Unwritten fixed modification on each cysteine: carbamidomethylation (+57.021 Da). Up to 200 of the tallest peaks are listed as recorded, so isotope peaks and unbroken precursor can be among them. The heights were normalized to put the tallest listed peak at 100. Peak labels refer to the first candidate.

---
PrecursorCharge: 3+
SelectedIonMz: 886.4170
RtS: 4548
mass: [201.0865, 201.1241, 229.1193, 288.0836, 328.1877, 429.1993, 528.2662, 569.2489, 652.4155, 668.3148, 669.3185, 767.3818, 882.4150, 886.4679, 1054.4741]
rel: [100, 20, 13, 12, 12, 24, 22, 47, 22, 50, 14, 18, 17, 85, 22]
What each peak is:
y4 569.2489
y5 +V 668.3148
y6 +V 767.3818
y7 +D 882.4150
y9 +GD 1054.4741
b2 +AE 201.0865
b4 +LD 429.1993
b5 +V 528.2662
internal LD-CO 201.1241
internal LD 229.1193
internal DGD 288.0836
internal LDV 328.1877
y5 13C 669.3185
Match: AELDVIYRDGAGLNDGDDVVAYCR selected as M+1, probability 90%
Chemical formula: C112H174N32O41S | Matched intensity: 78% | Precursor neutral mass: 2656.229 Da (M+1 peak)

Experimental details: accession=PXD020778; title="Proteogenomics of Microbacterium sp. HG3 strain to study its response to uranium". Organism: Microbacterium sp. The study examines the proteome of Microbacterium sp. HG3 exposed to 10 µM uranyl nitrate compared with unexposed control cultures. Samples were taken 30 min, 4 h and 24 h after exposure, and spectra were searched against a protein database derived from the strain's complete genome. Experimental condition: strain: HG3. The protease here was trypsin. Data acquired on Q Exactive HF.